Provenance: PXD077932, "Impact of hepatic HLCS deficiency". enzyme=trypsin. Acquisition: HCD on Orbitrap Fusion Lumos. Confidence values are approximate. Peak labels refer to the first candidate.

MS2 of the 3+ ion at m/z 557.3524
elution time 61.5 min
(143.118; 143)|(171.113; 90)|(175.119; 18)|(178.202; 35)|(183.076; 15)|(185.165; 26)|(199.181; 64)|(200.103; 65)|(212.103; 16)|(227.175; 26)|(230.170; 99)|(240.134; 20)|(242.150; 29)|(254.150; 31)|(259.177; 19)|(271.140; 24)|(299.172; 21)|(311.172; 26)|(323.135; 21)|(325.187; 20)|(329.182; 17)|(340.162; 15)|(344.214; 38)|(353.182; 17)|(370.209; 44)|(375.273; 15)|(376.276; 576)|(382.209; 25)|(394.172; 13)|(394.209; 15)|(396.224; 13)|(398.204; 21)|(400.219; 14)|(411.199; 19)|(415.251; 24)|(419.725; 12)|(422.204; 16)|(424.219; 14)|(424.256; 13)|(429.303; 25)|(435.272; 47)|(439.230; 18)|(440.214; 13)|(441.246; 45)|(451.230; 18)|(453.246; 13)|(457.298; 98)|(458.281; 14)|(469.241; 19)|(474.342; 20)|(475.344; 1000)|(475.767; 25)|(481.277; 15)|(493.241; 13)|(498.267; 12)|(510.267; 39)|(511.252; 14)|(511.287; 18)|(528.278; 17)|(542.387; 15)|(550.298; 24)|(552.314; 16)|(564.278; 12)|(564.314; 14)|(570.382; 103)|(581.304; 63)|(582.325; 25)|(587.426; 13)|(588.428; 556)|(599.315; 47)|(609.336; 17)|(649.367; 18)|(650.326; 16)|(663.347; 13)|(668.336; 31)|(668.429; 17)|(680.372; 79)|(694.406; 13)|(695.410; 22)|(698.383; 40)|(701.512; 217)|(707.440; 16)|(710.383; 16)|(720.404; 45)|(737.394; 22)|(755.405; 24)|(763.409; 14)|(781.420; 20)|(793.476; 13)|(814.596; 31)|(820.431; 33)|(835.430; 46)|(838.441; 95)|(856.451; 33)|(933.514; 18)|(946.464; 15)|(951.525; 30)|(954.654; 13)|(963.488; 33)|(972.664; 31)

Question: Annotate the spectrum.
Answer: 143.118 (a2), 171.113 (b2), 199.181 (internal LL-CO), 200.103 (internal AQ), 227.175 (internal LL), 230.170 (tag ion), 242.150 (b3), 271.140 (internal AQA), 299.172 (internal VAQ), 329.182 (internal AGTV), 353.182 (b4-NH3), 370.209 (b4), 376.276 (y1), 424.219 (b5-NH3), 441.246 (b5), 475.344 (y2), 498.267 (b6), 581.304 (b7-H2O), 588.428 (y3), 599.315 (b7), 680.372 (b8-H2O), 698.383 (b8), 701.512 (y4), 737.394 (b9-H2O), 755.405 (b9), 814.596 (y5), 838.441 (b10-H2O), 856.451 (b10), 951.525 (b11-H2O), 954.654 (y7-H2O), 972.664 (y7)

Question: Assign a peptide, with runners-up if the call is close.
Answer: AVAQAGTVGTLLIVK[TMT6plex]
Assignment confidence: firm, 99%

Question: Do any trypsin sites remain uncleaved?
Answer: No, none.